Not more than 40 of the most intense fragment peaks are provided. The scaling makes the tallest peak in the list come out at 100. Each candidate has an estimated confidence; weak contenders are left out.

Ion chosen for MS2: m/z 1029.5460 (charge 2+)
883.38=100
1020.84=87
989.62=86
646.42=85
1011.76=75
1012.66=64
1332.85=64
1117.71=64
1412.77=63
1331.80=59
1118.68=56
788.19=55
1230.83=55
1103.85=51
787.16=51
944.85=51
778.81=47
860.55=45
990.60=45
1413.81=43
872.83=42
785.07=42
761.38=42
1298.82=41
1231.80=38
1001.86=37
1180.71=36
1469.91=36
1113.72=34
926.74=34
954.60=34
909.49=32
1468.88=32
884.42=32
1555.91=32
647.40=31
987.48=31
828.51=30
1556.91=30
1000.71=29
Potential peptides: {"AVANFSHTLKEVDVTLSAR": "99%"}
Calculated monoisotopic mass: 2057.0906 Da
Share of listed intensity explained: 54%
Bond coverage: 10 of 18
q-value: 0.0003
Fragment matches: y6 (646.42) | y6 isotope (647.40) | y7 (761.38) | b8 (828.51) | y8 (860.55) | y17++ (944.85) | y9 (989.62) | y9 isotope (990.60) | precursor-H2O++ (1020.84) | y10 (1117.71) | y10 isotope (1118.68) | b11-H2O (1180.71) | y11 (1230.83) | y11 isotope (1231.80) | y12 (1331.80) | b13 (1412.77) | b13 isotope (1413.81) | y13 (1468.88) | y13 isotope (1469.91) | y14 (1555.91) | y14 isotope (1556.91)

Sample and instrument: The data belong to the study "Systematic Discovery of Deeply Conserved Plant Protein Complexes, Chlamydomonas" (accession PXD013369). Organism: Chlamydomonas reinhardtii. Protease for the digest: trypsin. Fragment tolerance: 0.5 m/z.